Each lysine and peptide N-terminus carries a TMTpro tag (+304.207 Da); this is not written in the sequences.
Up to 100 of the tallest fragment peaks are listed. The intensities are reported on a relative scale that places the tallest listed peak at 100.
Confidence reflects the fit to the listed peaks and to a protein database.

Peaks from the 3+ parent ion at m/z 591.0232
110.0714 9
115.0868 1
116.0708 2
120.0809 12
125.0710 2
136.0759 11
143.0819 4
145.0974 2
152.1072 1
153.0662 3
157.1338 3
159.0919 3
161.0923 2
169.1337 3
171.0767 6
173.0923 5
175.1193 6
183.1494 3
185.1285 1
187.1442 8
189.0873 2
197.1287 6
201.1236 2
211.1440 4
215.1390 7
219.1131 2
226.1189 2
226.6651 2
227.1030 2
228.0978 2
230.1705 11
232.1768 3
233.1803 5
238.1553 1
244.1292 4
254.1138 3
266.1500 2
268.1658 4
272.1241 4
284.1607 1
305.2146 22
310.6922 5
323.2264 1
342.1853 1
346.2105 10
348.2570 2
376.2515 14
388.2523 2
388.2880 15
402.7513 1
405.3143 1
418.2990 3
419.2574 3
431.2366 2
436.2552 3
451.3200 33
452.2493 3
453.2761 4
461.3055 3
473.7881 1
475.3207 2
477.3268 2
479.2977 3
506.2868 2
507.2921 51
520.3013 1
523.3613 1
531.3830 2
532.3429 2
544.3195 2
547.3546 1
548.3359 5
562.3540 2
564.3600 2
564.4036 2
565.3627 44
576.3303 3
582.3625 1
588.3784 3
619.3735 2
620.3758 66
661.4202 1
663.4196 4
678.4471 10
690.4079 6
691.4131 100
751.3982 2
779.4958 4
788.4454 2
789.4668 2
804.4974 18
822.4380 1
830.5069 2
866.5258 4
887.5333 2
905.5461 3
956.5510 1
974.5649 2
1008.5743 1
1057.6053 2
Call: AMLALTSTLNK
Probability: 0.99
Modifications: only the fixed ones
Chemical formula: C66[13C]14H141N15[15N]4O22S
Theoretical neutral mass: 1770.0570 Da
Cleavages seen: 10 of 10
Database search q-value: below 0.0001
Species: Homo sapiens
Observed mass: 1770.048 Da
Peak identities: {"157.1338": "internal-LA-CO", "161.0923": "internal-TS-CO", "171.0767": "internal-TS-H2O", "185.1285": "internal-LA", "187.1442": "internal-LT-CO", "189.0873": "internal-TS", "197.1287": "internal-LT-H2O", "215.1390": "internal-LT", "305.2146": "tag ion", "348.2570": "a1", "376.2515": "b1", "451.3200": "y1", "479.2977": "a2", "507.2921": "b2", "547.3546": "y2-H2O", "548.3359": "y2-NH3", "565.3627": "y2", "620.3758": "b3", "661.4202": "y3-NH3", "663.4196": "a4", "678.4471": "y3", "691.4131": "b4", "779.4958": "y4", "804.4974": "b5", "866.5258": "y5", "887.5333": "b6-H2O", "905.5461": "b6", "974.5649": "b7-H2O"}

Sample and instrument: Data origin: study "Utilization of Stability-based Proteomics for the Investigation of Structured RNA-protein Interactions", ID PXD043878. The sample comes from Homo sapiens. Protein cleavage by trypsin. Which instrument and fragmentation? Orbitrap Exploris 480 and HCD.